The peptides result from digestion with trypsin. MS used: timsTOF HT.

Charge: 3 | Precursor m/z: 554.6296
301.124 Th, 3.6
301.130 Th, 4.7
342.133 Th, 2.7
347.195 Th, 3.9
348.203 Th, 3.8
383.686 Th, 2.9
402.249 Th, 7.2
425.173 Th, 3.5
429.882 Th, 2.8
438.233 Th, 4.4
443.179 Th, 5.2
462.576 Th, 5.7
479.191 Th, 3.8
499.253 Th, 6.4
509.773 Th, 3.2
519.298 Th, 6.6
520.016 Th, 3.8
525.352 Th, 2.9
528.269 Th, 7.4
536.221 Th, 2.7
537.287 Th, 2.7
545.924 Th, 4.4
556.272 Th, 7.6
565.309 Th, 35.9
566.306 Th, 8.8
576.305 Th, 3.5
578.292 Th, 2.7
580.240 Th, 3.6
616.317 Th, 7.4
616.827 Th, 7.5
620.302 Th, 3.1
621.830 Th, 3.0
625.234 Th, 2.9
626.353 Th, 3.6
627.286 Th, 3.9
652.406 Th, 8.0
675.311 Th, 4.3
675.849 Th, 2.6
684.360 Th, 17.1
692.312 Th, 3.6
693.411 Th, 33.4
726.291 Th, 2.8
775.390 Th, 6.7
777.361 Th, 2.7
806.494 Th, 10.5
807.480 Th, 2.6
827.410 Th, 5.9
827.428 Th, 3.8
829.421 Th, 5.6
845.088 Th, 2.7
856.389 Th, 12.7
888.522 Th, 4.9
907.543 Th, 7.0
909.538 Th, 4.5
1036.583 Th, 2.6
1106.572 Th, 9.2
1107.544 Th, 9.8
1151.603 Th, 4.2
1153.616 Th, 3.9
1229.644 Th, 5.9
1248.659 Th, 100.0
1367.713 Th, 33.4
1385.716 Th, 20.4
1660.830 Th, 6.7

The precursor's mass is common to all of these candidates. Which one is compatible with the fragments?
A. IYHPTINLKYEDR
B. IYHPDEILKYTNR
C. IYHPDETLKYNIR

C fits best. Count of matched b and y ions: 4 for A, 6 for B and 11 for C.

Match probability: 0.99
Fragment ions: 1248.659 = y(10), 565.309 = y(4), 693.411 = y(5), 1367.713 = y(11)-H2O, 1385.716 = y(11), 684.360 = y(11)-H2O^2, 856.389 = b(7), 806.494 = y(6), 616.317 = y(10)-NH3^2, 402.249 = y(3), 907.543 = y(7), 519.298 = int LKYN, 462.576 = y(11)^3, 443.179 = int PDET, 301.130 = int YH, 1151.603 = y(9), 479.191 = int HPDE, 576.305 = y(9)^2, 342.133 = int PDE, 1036.583 = y(8)